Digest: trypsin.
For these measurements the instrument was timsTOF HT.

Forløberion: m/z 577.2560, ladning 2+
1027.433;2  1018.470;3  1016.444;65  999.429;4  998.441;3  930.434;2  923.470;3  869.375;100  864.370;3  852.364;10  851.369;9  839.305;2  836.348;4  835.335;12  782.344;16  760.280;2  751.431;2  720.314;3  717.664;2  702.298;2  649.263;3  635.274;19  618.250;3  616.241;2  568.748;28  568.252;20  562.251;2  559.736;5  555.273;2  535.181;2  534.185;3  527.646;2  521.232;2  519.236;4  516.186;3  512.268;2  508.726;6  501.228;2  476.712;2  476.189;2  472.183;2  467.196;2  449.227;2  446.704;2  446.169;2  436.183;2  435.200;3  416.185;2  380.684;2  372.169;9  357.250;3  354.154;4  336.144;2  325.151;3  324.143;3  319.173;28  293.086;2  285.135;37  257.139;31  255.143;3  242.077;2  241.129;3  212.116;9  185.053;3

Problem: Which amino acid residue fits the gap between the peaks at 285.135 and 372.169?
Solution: A difference of 87.034 is observed; it matches serine (S), residue mass 87.032.

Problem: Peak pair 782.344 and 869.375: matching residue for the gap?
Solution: Here the gap is 87.031, a match for serine (S) with its residue mass of 87.032.

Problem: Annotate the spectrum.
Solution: 257.139 -> a2; 285.135 -> b2; 319.173 -> y3; 354.154 -> b3-H2O; 372.169 -> b3; 416.185 -> y4-H2O; 436.183 -> int SFNS; 501.228 -> b4-H2O; 508.726 -> y9^2; 519.236 -> b4; 521.232 -> y5; 568.252 -> parent-H2O^2; 568.748 -> parent-NH3^2; 618.250 -> y6-NH3; 635.274 -> y6; 702.298 -> b6-H2O; 720.314 -> b6; 782.344 -> y7; 835.335 -> b7; 851.369 -> y8-H2O; 869.375 -> y8; 998.441 -> y9-H2O; 1016.444 -> y9

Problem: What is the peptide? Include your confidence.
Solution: HFSFNSDGSR
Certainty: 0.99

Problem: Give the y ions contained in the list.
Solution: y3, y5, y6, y7, y8 and y9.

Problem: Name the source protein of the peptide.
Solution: 6-phosphogluconolactonase (CHGG_04629, Q2H0R7), residues 346 to 355.